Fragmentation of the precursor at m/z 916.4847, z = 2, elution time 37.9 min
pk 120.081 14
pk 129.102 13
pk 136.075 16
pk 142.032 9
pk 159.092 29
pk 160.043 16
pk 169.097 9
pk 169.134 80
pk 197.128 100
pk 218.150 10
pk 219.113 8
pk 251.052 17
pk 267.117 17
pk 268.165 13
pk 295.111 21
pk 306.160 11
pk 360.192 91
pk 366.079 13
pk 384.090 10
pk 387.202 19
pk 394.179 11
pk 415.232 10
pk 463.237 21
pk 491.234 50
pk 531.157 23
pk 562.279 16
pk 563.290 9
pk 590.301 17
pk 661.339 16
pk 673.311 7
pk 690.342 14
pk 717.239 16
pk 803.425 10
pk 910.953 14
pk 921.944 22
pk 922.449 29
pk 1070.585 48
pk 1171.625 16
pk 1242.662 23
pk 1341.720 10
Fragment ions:
m/z 218.150: y2
m/z 562.279: y6
m/z 690.342: y7
m/z 803.425: y8
m/z 1070.585: y11
m/z 1171.625: y12
m/z 1242.662: y13
m/z 197.128: b2
m/z 360.192: b3
m/z 491.234: b4
m/z 590.301: b5
m/z 661.339: b6
m/z 1341.720: b13
m/z 129.102: y1-18
m/z 673.311: y7-17
m/z 169.134: a2
m/z 463.237: a4
m/z 169.097: PA internal
m/z 267.117: YM-28 internal
m/z 268.165: PAV internal
m/z 295.111: YM internal
m/z 394.179: VYM internal
m/z 136.075: Y immonium
Suggested sequence: PVYMVATPAVIQAGSEAK (prob. 0.99)
Calculated monoisotopic mass: 1830.9550 Da; Mass error: -0.1 ppm; Bonds covered: 11 of 17; Source protein: Alpha-2-macroglobulin (LOC106580921, A0A1S3NRT6); Protein positions: 29-46

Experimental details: In terms of species, the sample is from Salmo salar. Serum diluted in Tris/SDS buffer, reduced with DTT, FASP clean-up, iodoacetamide alkylation, trypsin digestion, C18 StageTip desalting; 60 min C18 nanoLC gradient, Q Exactive data-dependent top-12 HCD, label-free. The sample: material: blood serum. Cleavage enzyme: trypsin. Fragment spectra were generated by HCD and measured on Q Exactive.